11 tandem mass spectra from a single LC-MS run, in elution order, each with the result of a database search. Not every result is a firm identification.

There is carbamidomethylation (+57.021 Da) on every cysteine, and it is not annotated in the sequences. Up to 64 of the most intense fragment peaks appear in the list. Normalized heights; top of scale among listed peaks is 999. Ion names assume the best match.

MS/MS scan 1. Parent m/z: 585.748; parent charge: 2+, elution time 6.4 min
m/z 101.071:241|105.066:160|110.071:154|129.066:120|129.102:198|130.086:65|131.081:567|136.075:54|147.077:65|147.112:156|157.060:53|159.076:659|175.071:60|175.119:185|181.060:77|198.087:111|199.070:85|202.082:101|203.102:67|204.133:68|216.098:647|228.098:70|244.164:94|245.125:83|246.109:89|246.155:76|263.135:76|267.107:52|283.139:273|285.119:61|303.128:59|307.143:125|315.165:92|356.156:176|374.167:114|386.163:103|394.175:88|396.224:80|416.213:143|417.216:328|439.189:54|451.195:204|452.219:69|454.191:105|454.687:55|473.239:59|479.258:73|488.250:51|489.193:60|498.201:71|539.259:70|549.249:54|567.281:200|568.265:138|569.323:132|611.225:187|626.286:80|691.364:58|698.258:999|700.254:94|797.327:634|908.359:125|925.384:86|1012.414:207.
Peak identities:
- 101.071: immonium Q
- 129.102: y1-H2O
- 130.086: y1-NH3
- 131.081: a2
- 147.112: y1
- 159.076: b2
- 198.087: internal SQ-H2O
- 216.098: internal SQ
- 228.098: b3-H2O
- 246.109: b3
- 307.143: y2
- 315.165: internal SQV
- 356.156: b4-H2O
- 374.167: b4
- 394.175: y3
- 451.195: y4
- 454.191: y8-H2O^2
- 454.687: y8-NH3^2
- 473.239: b5
- 498.201: y9-NH3^2
- 611.225: y5
- 698.258: y6
- 797.327: y7
- 908.359: y8-NH3
- 925.384: y8
- 1012.414: y9
Peptide call: SASQVSCGSCK [0.99]

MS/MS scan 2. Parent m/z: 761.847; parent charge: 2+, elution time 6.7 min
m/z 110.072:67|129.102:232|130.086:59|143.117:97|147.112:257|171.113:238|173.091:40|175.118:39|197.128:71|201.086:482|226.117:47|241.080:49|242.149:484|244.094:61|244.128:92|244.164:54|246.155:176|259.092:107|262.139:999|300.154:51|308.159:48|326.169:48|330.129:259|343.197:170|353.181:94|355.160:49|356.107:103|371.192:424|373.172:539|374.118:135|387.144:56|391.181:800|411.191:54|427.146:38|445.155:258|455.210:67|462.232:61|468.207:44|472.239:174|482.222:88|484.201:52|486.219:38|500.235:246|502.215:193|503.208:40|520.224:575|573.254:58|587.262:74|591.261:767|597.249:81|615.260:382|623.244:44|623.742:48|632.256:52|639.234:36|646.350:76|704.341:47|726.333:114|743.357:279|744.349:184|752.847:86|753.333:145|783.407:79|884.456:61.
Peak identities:
- 110.072: immonium H
- 129.102: y1-H2O
- 130.086: y1-NH3
- 147.112: y1
- 244.094: b2
- 356.107: b3-NH3
- 503.208: b9^2
- 623.244: b12-H2O^2
- 623.742: b12-NH3^2
- 632.256: b12^2
- 639.234: b5
- 646.350: y7
- 752.847: precursor-H2O^2
- 753.333: precursor-NH3^2
- 783.407: y8
- 884.456: y9
Peptide call: NEEEHTHGANSGLK [0.90]

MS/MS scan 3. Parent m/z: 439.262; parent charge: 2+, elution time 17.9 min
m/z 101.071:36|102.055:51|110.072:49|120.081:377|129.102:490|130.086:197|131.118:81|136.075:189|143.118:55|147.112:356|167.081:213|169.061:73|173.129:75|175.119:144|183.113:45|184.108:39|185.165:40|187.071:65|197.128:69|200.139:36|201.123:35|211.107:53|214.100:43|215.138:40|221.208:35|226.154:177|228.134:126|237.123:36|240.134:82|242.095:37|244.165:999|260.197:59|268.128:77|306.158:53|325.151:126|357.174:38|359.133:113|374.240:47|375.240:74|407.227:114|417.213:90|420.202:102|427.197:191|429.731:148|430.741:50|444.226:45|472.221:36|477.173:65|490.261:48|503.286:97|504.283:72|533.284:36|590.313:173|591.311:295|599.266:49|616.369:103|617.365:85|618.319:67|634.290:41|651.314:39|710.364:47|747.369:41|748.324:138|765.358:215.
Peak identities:
- 102.055: immonium E
- 120.081: immonium F
- 129.102: y1-H2O
- 130.086: y1-NH3
- 147.112: y1
- 260.197: y2
- 374.240: y3
- 375.240: b3
- 430.741: precursor-NH3^2
- 503.286: y4
- 504.283: b4
- 618.319: b5
Peptide call: KFVENLK [0.70]; alternatively KDFINLK [0.25]
More than one peptide fits the precursor and some of the fragments.

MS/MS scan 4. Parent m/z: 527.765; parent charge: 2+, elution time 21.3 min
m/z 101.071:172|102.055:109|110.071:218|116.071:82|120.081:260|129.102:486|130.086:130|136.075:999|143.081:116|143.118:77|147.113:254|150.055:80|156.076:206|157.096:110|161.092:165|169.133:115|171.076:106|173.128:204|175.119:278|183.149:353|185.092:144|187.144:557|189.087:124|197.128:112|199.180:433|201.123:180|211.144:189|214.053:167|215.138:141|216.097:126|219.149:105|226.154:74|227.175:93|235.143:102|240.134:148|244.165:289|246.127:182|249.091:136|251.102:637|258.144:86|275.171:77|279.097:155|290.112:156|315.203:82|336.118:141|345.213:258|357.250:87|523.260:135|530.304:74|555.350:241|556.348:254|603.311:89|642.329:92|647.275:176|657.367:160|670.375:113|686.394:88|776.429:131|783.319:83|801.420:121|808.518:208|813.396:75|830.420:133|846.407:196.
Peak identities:
- 101.071: immonium Q
- 129.102: y1-H2O
- 130.086: y1-NH3
- 136.075: immonium Y
- 147.113: y1
- 251.102: a2
- 258.144: y2-NH3
- 275.171: y2
- 279.097: b2
- 336.118: b3
- 556.348: y5
- 776.429: y7
Peptide call: DYGYPAIQK [0.98]

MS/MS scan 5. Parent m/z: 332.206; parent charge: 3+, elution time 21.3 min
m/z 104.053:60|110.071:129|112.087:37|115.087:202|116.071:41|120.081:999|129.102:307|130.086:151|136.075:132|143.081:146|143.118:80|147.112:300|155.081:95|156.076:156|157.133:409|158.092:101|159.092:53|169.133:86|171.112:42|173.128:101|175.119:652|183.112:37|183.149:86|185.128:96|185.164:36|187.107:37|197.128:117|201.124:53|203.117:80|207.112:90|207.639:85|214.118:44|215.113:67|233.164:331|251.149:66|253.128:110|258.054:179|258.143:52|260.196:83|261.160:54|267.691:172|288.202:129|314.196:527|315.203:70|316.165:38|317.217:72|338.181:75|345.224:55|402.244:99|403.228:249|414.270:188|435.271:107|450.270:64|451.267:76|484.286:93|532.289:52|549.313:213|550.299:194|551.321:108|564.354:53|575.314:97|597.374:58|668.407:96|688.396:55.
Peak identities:
- 110.071: immonium H
- 129.102: y1-H2O
- 130.086: y1-NH3
- 147.112: y1
- 157.133: a2
- 185.128: b2
- 260.196: y2
- 484.286: y4
- 597.374: y5
- 668.407: y6
Peptide call: AIAAAISHLK [0.99]

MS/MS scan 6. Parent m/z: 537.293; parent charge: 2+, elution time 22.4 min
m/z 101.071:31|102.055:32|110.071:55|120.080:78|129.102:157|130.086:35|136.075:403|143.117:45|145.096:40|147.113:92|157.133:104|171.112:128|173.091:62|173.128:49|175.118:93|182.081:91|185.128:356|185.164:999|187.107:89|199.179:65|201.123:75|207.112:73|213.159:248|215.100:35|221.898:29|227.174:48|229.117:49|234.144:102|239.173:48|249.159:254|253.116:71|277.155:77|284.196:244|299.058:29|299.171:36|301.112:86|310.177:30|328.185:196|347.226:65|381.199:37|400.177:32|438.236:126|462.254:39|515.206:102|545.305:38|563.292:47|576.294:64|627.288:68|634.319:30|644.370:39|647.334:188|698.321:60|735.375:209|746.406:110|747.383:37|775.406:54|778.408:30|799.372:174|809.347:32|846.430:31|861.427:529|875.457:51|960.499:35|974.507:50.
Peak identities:
- 129.102: y1-H2O
- 130.086: y1-NH3
- 147.113: y1
- 185.164: a2
- 213.159: b2
- 234.144: y2
- 301.112: internal AND
- 310.177: b3-H2O
- 328.185: b3
- 347.226: y3
- 462.254: y4
- 576.294: y5
- 647.334: y6
- 746.406: y7
- 861.427: y8
- 974.507: y9
Peptide call: VIDVANDISK [0.90]

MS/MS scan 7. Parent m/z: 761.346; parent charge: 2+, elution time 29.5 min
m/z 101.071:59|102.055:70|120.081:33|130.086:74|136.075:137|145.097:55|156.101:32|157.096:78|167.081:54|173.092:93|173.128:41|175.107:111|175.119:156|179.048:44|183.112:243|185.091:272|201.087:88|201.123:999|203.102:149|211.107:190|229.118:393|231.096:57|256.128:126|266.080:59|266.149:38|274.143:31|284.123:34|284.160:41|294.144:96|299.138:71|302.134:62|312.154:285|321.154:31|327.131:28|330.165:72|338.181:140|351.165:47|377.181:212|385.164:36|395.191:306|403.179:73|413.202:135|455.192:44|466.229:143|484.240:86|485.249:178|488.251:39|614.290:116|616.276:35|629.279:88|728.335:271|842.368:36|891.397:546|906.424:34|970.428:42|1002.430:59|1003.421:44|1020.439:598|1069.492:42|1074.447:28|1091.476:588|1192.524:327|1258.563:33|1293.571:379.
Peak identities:
- 102.055: a1
- 120.081: immonium F
- 136.075: immonium Y
- 145.097: internal TA-CO
- 173.092: internal TA
- 175.107: internal TT-CO
- 175.119: y1
- 185.091: internal TT-H2O
- 201.087: internal AE
- 201.123: a2
- 203.102: internal TT
- 211.107: b2-H2O
- 229.118: b2
- 284.123: internal TAE-H2O
- 302.134: internal TAE
- 312.154: b3-H2O
- 321.154: y2-NH3
- 330.165: b3
- 338.181: y2
- 403.179: internal TTAE
- 413.202: b4-H2O
- 484.240: b5-H2O
- 485.249: y3
- 614.290: y4
- 728.335: y5
- 891.397: y6
- 1002.430: y7-H2O
- 1003.421: y7-NH3
- 1020.439: y7
- 1074.447: y8-NH3
- 1091.476: y8
- 1192.524: y9
- 1293.571: y10
Peptide call: EVTTAEYNEFYR [0.99]

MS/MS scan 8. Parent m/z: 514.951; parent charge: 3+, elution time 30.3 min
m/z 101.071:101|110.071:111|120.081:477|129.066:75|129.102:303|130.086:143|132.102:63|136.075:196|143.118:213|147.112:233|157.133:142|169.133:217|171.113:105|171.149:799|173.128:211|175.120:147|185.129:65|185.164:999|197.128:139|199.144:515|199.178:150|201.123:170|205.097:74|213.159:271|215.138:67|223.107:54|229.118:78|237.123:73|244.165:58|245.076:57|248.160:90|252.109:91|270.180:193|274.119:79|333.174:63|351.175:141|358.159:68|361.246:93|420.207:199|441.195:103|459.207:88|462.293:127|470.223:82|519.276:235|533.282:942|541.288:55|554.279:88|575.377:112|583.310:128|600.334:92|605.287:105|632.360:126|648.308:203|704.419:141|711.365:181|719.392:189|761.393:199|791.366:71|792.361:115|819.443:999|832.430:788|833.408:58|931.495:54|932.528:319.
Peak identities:
- 101.071: immonium Q
- 129.102: y1-H2O
- 130.086: y1-NH3
- 147.112: y1
- 333.174: y3
- 420.207: y4
- 470.223: b4
- 519.276: y5
- 583.310: b5
- 632.360: y6
- 711.365: b6
- 719.392: y7
Peptide call: KPEDLQLSIVSGEK [0.90]

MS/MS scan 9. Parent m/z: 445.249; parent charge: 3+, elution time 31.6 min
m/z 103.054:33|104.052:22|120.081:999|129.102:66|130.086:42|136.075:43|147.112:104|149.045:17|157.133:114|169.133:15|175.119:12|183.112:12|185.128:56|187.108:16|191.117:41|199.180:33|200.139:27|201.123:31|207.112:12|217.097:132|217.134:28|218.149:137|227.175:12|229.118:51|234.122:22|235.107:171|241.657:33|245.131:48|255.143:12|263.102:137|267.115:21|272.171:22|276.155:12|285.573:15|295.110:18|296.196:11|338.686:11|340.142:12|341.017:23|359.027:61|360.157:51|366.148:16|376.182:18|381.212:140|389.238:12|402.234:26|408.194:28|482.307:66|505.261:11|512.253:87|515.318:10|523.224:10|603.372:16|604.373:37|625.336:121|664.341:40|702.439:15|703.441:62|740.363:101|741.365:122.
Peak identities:
- 104.052: immonium M
- 175.119: y1
- 241.657: y4^2
- 255.143: y2-NH3
- 272.171: y2
- 340.142: b3
- 482.307: y4
Peptide call: AHMLLSGAAPLPR [0.90]

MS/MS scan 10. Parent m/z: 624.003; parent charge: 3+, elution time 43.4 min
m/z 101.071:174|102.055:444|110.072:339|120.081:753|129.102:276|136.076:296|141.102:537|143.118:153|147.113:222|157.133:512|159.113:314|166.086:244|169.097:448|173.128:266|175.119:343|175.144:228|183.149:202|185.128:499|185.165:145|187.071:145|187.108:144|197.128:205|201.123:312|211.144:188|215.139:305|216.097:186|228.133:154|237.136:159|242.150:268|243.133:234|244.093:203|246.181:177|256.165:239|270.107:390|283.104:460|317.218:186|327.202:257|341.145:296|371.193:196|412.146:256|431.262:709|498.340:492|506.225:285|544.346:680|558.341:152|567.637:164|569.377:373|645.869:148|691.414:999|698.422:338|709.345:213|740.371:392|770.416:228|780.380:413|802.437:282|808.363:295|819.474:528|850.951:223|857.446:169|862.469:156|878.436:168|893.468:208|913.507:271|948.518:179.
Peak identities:
- 101.071: immonium Q
- 102.055: immonium E
- 175.119: y1
- 242.150: b2
- 371.193: b3
- 498.340: y4
- 569.377: y5
- 698.422: y6
- 913.507: y8
Peptide call: LQELGSSLESQEAPLLR [0.90]

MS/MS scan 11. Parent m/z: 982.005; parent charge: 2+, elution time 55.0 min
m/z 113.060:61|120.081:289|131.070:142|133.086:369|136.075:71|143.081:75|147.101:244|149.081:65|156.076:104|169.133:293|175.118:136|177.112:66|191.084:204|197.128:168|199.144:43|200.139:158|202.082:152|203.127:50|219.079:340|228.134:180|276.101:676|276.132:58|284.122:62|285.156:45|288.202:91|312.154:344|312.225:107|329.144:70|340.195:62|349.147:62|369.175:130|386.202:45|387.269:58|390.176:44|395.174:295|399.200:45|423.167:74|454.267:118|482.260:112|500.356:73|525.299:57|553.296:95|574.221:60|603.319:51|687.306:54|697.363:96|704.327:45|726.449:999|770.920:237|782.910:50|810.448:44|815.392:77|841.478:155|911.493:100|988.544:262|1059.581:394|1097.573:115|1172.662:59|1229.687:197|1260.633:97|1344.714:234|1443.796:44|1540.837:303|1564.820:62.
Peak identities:
- 120.081: immonium F
- 169.133: internal PV-CO
- 175.118: y1
- 191.084: a2
- 197.128: internal PV
- 219.079: b2
- 276.101: b3
- 288.202: y2
- 312.154: internal PVD
- 369.175: internal PVDG
- 387.269: y3
- 395.174: a4
- 423.167: b4
- 482.260: internal PVDGL
- 500.356: y4
- 553.296: internal PVDGLA
- 726.449: y6
- 770.920: y14^2
- 841.478: y7
- 988.544: y8
- 1059.581: y9
- 1172.662: y10
- 1229.687: y11
- 1344.714: y12
- 1540.837: y14
Peptide call: SMGFPVDGLAFDPELVIR [0.99]

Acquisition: Taxonomy: Arabidopsis thaliana. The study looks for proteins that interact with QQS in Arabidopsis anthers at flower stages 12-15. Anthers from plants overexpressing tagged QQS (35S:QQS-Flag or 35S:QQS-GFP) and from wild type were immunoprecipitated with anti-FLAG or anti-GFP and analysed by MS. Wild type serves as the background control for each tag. Sample conditions: material: anthers; time: flower stage 12-15; genotype: QQS overexpression (35S:QQS-Flag); extract: anti-FLAG immunoprecipitation. Protein cleavage by trypsin. The peptide ions were fragmented by HCD; the mass spectrometer was LTQ.